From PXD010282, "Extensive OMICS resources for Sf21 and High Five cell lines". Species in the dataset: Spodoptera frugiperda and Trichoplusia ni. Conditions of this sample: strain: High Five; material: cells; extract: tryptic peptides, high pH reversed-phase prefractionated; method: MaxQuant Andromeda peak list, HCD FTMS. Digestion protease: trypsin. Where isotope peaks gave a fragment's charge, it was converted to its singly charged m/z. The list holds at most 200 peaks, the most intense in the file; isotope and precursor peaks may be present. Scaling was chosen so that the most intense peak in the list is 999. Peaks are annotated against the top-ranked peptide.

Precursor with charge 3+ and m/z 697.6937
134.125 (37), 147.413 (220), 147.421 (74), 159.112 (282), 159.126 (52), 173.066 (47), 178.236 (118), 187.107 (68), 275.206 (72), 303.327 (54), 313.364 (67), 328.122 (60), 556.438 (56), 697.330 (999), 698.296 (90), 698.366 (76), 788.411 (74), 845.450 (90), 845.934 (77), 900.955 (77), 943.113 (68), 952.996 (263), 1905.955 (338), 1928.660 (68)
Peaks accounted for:
ion	m/z
a(2)	159.112
b(2)	187.107
y(2)	275.206
y(14)++	788.411
y(15)++	845.450
y(16)-NH3++	900.955
y(17)++	952.996
Candidate: SVSQNTTENGRDIETIAKK [60%]
Precursor neutral mass: 2090.059 Da